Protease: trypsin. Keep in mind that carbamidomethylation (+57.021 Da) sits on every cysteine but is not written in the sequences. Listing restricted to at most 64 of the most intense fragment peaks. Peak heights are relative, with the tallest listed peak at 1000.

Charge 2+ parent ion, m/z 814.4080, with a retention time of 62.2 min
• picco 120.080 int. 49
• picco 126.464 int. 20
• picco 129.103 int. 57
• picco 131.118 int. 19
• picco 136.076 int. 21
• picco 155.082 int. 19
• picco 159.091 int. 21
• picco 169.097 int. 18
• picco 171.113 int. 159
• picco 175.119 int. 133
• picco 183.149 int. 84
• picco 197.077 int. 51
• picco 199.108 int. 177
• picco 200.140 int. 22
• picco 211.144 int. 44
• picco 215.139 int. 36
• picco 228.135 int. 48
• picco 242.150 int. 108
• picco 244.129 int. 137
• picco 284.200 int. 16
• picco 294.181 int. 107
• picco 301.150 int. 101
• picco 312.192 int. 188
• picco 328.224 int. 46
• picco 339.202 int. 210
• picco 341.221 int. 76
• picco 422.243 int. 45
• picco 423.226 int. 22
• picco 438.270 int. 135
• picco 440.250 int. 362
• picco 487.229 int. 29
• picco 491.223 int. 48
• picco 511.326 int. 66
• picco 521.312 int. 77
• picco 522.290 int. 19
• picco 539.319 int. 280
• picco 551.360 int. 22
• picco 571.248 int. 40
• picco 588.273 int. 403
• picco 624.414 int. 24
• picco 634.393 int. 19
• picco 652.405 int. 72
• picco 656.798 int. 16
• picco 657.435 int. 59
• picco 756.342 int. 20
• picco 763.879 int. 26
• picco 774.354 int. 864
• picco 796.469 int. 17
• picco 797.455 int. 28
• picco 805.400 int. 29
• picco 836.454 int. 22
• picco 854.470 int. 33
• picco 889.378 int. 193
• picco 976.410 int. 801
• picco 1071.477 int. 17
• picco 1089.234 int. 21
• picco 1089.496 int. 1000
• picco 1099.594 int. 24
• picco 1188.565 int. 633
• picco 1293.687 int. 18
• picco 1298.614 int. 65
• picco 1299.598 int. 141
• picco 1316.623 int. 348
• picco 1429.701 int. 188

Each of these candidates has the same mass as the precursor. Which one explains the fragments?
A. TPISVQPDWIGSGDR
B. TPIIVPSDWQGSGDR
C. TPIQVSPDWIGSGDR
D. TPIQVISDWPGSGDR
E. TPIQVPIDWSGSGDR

Result: D, TPIQVISDWPGSGDR. b and y ions that find a matching peak: 7 for A, 7 for B, 11 for C, 17 for D and 11 for E.

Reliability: 99%
Fragment assignments: 175.119 (y1); 491.223 (y5); 588.273 (y6); 774.354 (y7); 889.378 (y8); 976.410 (y9); 1089.496 (y10); 1188.565 (y11); 1316.623 (y12); 1429.701 (y13); 763.879 (y14(2+)); 199.108 (b2); 312.192 (b3); 440.250 (b4); 539.319 (b5); 652.405 (b6); 854.470 (b8); 571.248 (y6-17); 756.342 (y7-18); 1071.477 (y10-18); 1298.614 (y12-18); 1299.598 (y12-17); 294.181 (b3-18); 422.243 (b4-18); 423.226 (b4-17); 521.312 (b5-18); 522.290 (b5-17); 634.393 (b6-18); 836.454 (b8-18); 171.113 (a2); 284.200 (a3); 511.326 (a5); 805.400 (precursor-18(2+)); 155.082 (int PG); 183.149 (int PI-28); 200.140 (int QV-28); 211.144 (int PI); 228.135 (int QV); 242.150 (int IQ); 339.202 (int PIQ); 341.221 (int IQV); 438.270 (int PIQV); 159.091 (W immonium)